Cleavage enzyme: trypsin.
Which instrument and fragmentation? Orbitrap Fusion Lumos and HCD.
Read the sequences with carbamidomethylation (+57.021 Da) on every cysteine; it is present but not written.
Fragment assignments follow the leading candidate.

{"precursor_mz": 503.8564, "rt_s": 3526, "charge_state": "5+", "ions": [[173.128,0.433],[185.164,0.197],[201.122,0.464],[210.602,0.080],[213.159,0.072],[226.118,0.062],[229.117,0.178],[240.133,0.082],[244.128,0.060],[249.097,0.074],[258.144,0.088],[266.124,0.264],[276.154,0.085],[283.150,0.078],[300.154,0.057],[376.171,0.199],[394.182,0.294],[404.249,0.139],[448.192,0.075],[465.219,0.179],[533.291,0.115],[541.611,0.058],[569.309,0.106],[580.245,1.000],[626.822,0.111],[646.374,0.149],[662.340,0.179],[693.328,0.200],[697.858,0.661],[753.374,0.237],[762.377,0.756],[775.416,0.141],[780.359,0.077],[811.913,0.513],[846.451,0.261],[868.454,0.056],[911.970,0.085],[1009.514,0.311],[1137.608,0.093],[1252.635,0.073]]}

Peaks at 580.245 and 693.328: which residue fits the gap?
It works out to 113.083, which fits leucine or isoleucine (L/I) (residue mass 113.084).

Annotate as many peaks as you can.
{"y_2": 276.15, "y_3": 404.25, "y_4": 533.29, "y_5": 646.37, "y_6": 775.42, "y_7": 846.45, "y_8": 1009.51, "y_9": 1137.61, "y_9(2+)": 569.31, "y_10": 1252.64, "y_10(2+)": 626.82, "y_11(2+)": 662.34, "y_12(2+)": 697.86, "y_13(2+)": 762.38, "y_14(2+)": 811.91, "y_14(3+)": 541.61, "y_15(2+)": 868.45, "y_16(2+)": 911.97, "b_2": 266.12, "b_3": 394.18, "b_4": 465.22, "b_5": 580.25, "b_6": 693.33, "b_7": 780.36, "y_2-H2O": 258.14, "y_13-H2O(2+)": 753.37, "b_2-NH3": 249.10, "b_3-H2O": 376.17, "b_4-NH3": 448.19, "LS-CO internal": 173.13, "LV-CO internal": 185.16, "LS internal": 201.12, "LV internal": 213.16, "DL internal": 229.12, "DK internal": 244.13, "ADL internal": 300.15}

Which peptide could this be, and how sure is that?
HQQADLSLVEAADKYAELEKEK, probability 99%

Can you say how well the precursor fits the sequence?
The m/z should be 503.8593 in theory, so the error is -5.8 ppm.

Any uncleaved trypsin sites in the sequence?
2, namely after K14 and K20.

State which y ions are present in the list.
y2, y3, y4, y5, y6, y7, y8, y9, y10, y11, y12, y13, y14, y15 and y16.

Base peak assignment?
At m/z 580.245 the ion is b_5, which denotes the first 5 residues (HQQAD), charge 1+.